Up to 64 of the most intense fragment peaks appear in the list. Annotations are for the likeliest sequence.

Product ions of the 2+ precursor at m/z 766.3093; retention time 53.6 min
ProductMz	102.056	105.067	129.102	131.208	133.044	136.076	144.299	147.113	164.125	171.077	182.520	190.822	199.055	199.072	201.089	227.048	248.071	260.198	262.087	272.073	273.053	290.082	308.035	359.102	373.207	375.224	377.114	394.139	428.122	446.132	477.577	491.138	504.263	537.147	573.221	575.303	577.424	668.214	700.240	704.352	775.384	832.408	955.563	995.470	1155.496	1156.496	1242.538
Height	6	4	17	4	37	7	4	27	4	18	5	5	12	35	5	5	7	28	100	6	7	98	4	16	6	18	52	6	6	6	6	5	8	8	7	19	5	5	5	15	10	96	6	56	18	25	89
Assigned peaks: y1 (147.113) | y2 (260.198) | y3 (375.224) | y4 (504.263) | y5 (575.303) | y6 (704.352) | y7 (775.384) | y8 (832.408) | y9 (995.470) | y10 (1155.496) | y11 (1242.538) | b2 (290.082) | b3 (377.114) | b4 (537.147) | y1-H2O (129.102) | b2-H2O (272.073) | b3-H2O (359.102) | a1 (133.044) | a2 (262.087) | internal AE (201.089) | internal SC[+57.0215] (248.071) | imm. E (102.056) | imm. Y (136.076) | y10 isotope (1156.496)
Putative IDs:
1. C[+57.0215]ESC[+57.0215]YGAEAEDIK, 99%
Mods: carbamidomethylation on C1 and carbamidomethylation on C4; Formula: C61H94N16O26S2; Precursor mass error: +4.8 ppm; Cleavages seen: 11 of 12; Organism: Homo sapiens; Measured neutral mass: 1530.604 Da

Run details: Species of origin: Homo sapiens. Recorded for this sample: material: cell line. The protease here was trypsin. Fragmentation used: HCD.